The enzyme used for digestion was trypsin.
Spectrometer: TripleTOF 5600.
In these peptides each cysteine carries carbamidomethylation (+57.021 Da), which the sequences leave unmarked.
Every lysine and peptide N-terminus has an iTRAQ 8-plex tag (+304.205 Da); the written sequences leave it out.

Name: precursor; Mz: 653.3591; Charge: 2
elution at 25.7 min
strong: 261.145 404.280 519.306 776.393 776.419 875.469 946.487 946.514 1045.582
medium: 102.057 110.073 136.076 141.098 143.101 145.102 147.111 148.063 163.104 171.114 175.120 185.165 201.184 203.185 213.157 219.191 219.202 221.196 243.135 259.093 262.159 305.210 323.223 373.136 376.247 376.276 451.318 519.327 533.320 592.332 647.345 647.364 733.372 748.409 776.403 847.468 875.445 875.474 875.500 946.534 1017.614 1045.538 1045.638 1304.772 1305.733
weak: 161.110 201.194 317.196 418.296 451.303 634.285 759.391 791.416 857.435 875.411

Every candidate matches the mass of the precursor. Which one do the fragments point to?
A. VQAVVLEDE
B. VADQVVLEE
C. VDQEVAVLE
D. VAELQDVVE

The answer is VDQEVAVLE, option C. Matching b and y ions: 2 for A, 2 for B, 9 for C and 2 for D.

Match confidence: confident, 99%
Fragment assignments:
mz,ion
148.063,y_1
243.135,y_2-H2O
261.145,y_2
305.210,cleaved tag
373.136,internal DQE
404.280,b_1
519.306,b_2
647.364,b_3
748.409,a_4
759.391,b_4-NH3
776.403,b_4
875.474,b_5
946.514,b_6
1045.582,b_7